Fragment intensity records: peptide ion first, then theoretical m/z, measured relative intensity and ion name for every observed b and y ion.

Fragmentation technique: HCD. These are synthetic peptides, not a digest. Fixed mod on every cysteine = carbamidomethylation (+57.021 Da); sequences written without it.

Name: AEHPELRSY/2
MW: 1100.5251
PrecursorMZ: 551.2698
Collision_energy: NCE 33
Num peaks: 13
182.081 2 y1
201.087 4 b2
269.113 2 y2
338.146 50 b3
382.701 16 y6²⁺
417.217 2 b7²⁺
425.214 2 y3
451.230 48 y7²⁺
515.751 2 y8²⁺
538.298 19 y4
667.341 6 y5
764.394 100 y6
901.453 6 y7

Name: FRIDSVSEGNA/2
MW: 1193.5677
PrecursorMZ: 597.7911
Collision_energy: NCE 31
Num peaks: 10
204.098 18 y2
261.119 11 y3
304.177 7 b2
496.246 5 b9²⁺
532.288 29 b4
619.320 47 b5
718.388 100 b6
805.420 59 b7
934.463 55 b8
991.484 76 b9

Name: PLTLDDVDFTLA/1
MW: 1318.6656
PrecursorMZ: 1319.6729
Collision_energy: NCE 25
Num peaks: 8
312.192 20 b3
540.303 45 b5
655.330 65 b6
754.398 51 b7
869.425 100 b8
1016.494 43 b9
1117.541 53 b10
1230.625 32 b11

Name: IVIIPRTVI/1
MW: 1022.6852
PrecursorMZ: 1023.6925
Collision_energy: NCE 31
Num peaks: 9
213.160 38 b2
326.244 63 b3
439.328 7 b4
585.372 47 y5
692.482 16 b6
698.456 7 y6
793.529 12 b7
892.598 17 b8
910.608 100 y8

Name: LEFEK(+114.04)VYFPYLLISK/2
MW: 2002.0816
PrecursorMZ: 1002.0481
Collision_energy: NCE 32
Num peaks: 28
147.113 9 y1
234.145 41 y2
243.134 51 b2
347.229 31 y3
390.202 18 b3
460.313 33 y4
519.245 42 b4
573.397 15 y5
736.460 4 y6
742.929 6 y11²⁺
761.383 22 b5
772.395 1 b11²⁺
807.451 2 y12²⁺
833.513 92 y7
860.451 18 b6
880.985 4 y13²⁺
945.506 5 y14²⁺
980.582 60 y8
1023.515 10 b7
1143.645 100 y9
1170.583 13 b8
1242.713 56 y10
1430.699 5 b10
1484.851 15 y11
1543.783 3 b11
1613.894 4 y12
1656.867 2 b12
1760.962 1 y13

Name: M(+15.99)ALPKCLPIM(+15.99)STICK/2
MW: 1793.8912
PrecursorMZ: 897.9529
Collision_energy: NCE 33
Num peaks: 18
147.113 13 y1
219.080 100 b2
307.143 86 y2
332.164 84 b3
420.228 16 y3
464.243 9 b8²⁺
521.275 11 y4
594.303 9 b10²⁺
608.307 14 y5
732.375 59 y12²⁺
755.343 10 y6
788.917 14 y13²⁺
830.426 22 b7
965.479 55 y8
1040.563 10 b9
1078.563 12 y9
1238.594 25 y10
1463.742 36 y12

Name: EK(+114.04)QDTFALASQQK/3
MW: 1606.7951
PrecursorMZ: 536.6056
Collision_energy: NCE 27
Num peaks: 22
147.113 3 y1
275.171 8 y2
281.153 3 y5²⁺
337.695 10 y6²⁺
358.664 2 b5²⁺
372.188 4 b2
373.214 2 y7²⁺
403.230 5 y3
432.198 4 b6²⁺
467.717 7 b7²⁺
490.262 51 y4
500.246 2 b3
524.259 2 b8²⁺
561.299 100 y5
615.273 4 b4
674.383 57 y6
716.321 16 b5
745.420 38 y7
863.389 13 b6
892.489 5 y8
934.427 26 b7
1047.510 2 b8